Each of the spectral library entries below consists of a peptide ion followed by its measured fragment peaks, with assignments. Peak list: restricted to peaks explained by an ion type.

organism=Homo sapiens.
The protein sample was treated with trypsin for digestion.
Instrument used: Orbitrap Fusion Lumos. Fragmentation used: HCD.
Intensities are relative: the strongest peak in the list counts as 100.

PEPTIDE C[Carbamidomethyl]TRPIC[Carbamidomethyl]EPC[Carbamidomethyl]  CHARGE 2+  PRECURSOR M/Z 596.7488
86.096: 2 "imm L/I", 133.043: 6 "a1", 179.048: 36 "y1", 262.085: 3 "b2", 276.101: 100 "y2", 387.137: 5 "y3-H2O", 394.685: 4 "b6++", 418.189: 11 "b3", 600.329: 13 "a5", 611.298: 4 "b5-NH3"
628.325: 15 "b5", 760.364: 6 "a6", 788.357: 9 "b6", 889.405: 71 "a7", 917.400: 52 "b7"
Conf.: 0.99